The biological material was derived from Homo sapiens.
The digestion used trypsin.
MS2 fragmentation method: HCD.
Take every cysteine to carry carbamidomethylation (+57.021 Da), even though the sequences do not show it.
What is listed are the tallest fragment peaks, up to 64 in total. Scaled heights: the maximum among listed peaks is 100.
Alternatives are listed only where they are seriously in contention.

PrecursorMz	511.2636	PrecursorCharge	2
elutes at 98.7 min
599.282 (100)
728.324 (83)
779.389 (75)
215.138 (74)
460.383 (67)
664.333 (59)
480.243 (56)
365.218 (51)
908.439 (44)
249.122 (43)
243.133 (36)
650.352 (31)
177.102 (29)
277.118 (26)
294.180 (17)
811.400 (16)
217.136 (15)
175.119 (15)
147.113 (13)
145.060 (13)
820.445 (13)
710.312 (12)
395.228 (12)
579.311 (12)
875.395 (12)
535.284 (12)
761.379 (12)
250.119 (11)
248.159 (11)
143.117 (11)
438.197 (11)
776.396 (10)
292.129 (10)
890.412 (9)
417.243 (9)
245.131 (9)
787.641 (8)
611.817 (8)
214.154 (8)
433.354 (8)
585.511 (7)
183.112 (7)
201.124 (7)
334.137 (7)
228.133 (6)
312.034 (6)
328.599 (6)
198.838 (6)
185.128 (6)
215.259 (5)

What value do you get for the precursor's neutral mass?
1020.513 Da [(m/z − 1.00728) × 2].

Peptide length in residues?
It has 9 residues.

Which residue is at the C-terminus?
Lysine, written K.

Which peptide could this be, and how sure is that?
#1 IEEAVN[Deamidated]AFK (confidence 0.99)

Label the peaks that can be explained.
779.389 -> y7; 215.138 -> a2; 480.243 -> y4; 365.218 -> y3; 908.439 -> y8; 243.133 -> b2; 650.352 -> y6; 294.180 -> y2; 147.113 -> y1; 579.311 -> y5; 761.379 -> y7-H2O; 334.137 -> internal N[Deamidated]AF